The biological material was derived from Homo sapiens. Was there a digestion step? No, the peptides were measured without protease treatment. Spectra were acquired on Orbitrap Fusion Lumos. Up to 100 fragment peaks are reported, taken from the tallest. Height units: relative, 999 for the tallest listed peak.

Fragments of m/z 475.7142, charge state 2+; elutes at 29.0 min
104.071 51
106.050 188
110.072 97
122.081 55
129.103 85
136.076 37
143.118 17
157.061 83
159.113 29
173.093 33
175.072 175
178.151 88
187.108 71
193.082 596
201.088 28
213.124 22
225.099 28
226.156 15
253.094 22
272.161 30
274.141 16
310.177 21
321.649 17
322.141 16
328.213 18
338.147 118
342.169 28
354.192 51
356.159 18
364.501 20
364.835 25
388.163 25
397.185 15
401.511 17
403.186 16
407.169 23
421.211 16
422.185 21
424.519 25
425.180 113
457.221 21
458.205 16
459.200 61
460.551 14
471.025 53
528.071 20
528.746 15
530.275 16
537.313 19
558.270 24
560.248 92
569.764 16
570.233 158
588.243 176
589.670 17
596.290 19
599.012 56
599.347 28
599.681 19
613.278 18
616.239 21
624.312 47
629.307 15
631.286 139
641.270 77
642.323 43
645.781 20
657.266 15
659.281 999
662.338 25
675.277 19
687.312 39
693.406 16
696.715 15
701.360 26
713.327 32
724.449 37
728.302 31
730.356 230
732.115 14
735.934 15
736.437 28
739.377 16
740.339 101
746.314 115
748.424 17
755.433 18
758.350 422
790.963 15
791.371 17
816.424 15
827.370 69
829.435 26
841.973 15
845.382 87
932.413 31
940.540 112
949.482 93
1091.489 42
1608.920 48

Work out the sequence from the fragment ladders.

With m/z 475.7142 and charge 2+, the precursor has a neutral mass of 949.414 Da.

Take a proton (1.007) as the start and read the b series from the N-terminus:
b2 201.088: +200.081 = a gap that could be A + E, or C + P
b3 338.147: +137.059 = H
b4 425.180: +87.033 = S
b5 588.243: +163.063 = Y
b6 659.281: +71.038 = A
b7 758.350: +99.069 = V
b8 845.382: +87.032 = S
(MH+ - H2O) less the final b ion: 87.03 = S

Putting the steps together: [200.081]HSYAVSS. This is not a full sequence.

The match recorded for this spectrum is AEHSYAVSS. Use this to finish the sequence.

200.081 Da is AE, whose residues add up to 200.080.
The whole peptide comes to 949.414 Da, against 949.414 measured.

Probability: 99%
Ions assigned: {"659.281": "b6", "193.082": "y2", "758.350": "b7", "730.356": "a7", "106.050": "y1", "588.243": "b5", "175.072": "y2-H2O", "570.233": "b5-H2O", "631.286": "a6", "338.147": "b3", "425.180": "b4", "740.339": "b7-H2O", "110.072": "imm. H", "560.248": "a5", "845.382": "b8", "641.270": "b6-H2O", "187.108": "internal VS", "827.370": "b8-H2O", "459.200": "internal HSYA", "136.076": "imm. Y", "173.093": "a2", "159.113": "internal VS-CO", "201.088": "b2", "225.099": "internal HS", "388.163": "internal HSY", "407.169": "b4-H2O", "322.141": "internal SYA", "274.141": "y3-H2O", "421.211": "internal SYAV", "397.185": "a4"}